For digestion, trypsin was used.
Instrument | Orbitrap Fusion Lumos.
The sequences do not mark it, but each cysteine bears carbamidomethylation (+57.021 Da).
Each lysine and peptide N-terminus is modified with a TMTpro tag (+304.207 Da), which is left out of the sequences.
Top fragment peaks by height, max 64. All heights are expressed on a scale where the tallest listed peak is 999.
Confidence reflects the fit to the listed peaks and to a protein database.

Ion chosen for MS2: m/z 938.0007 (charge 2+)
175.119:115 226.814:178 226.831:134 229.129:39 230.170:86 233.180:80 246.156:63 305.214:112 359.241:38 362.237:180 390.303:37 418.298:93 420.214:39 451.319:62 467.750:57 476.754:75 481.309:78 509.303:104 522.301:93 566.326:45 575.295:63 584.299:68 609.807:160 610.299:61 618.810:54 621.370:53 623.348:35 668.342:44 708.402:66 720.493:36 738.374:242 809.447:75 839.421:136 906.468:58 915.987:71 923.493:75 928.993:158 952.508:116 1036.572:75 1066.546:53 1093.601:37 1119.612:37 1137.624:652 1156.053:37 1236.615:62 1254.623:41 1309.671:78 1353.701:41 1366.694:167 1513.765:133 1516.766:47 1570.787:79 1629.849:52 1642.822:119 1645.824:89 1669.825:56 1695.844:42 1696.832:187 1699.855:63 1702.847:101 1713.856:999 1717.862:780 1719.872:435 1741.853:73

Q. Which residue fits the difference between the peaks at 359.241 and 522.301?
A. The interval measures 163.060 and matches tyrosine (Y), residue mass 163.063.

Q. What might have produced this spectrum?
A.
  GFGGDTLNTSVYIAR, 0.99

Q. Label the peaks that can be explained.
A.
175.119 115 y1
226.814 178 ?
226.831 134 ?
229.129 39 y2-NH3
230.170 86 ?
233.180 80 ?
246.156 63 y2
305.214 112 whole tag
359.241 38 y3
362.237 180 b1
390.303 37 ?
418.298 93 ?
420.214 39 ?
451.319 62 ?
467.750 57 ?
476.754 75 ?
481.309 78 a2
509.303 104 b2
522.301 93 y4
566.326 45 b3
575.295 63 ?
584.299 68 ?
609.807 160 ?
610.299 61 ?
618.810 54 ?
621.370 53 y5
623.348 35 b4
668.342 44 ?
708.402 66 y6
720.493 36 ?
738.374 242 b5
809.447 75 y7
839.421 136 b6
906.468 58 y8-NH3
915.987 71 ?
923.493 75 y8
928.993 158 parent-H2O^2
952.508 116 b7
1036.572 75 y9
1066.546 53 b8
1093.601 37 ?
1119.612 37 y10-H2O
1137.624 652 y10
1156.053 37 ?
1236.615 62 b10-H2O
1254.623 41 b10
1309.671 78 y12
1353.701 41 b11
1366.694 167 y13
1513.765 133 y14
1516.766 47 b12
1570.787 79 ?
1629.849 52 b13
1642.822 119 ?
1645.824 89 ?
1669.825 56 ?
1695.844 42 ?
1696.832 187 ?
1699.855 63 ?
1702.847 101 ?
1713.856 999 ?
1717.862 780 ?
1719.872 435 ?
1741.853 73 ?

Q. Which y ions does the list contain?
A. y1, y2, y3, y4, y5, y6, y7, y8, y9, y10, y12, y13 and y14.